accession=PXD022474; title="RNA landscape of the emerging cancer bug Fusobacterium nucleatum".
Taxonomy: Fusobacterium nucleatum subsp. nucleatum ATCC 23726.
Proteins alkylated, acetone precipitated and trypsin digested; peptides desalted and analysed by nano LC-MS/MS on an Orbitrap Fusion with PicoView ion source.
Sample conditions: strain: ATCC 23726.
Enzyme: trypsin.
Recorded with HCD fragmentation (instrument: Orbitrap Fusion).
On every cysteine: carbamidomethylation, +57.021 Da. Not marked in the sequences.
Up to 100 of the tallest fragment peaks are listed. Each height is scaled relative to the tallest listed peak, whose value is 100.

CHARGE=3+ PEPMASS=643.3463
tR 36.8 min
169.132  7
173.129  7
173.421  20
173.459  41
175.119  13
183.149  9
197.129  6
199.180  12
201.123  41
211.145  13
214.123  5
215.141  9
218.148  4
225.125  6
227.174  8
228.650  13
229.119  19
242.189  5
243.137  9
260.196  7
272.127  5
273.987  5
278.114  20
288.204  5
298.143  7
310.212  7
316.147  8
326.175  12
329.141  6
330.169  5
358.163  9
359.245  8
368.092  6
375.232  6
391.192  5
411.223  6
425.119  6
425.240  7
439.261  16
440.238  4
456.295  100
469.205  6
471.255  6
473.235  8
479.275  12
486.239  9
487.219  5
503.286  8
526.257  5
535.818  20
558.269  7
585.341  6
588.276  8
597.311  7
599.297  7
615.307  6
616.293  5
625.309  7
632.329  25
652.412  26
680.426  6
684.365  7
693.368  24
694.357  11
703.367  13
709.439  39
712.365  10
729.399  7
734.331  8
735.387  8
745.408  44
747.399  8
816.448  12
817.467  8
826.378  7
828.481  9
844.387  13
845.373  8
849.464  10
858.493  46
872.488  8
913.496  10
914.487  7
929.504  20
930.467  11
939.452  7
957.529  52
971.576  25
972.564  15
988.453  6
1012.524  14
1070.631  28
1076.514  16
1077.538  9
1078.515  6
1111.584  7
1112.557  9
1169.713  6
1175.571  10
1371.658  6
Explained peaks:
  201.123 a2
  229.119 b2
  243.137 y4-H2O++
  260.196 y2
  298.143 b3-H2O
  316.147 b3
  411.223 b4-H2O
  503.286 y4
  558.269 b5
  615.307 b6
  632.329 y5
  745.408 y6
  858.493 y7
  939.452 b9-H2O
  971.576 y8
Hits:
1. DLSLEGNDIILIEQDIK | almost certain
Error: +1.1 ppm | Bonds covered: 10 of 16 | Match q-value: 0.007 | Neutral mass: 1927.017 Da | Order not fixed by the main ion series: D1-L2, L4-E5, N7-I9, Q14-D15, I16-K17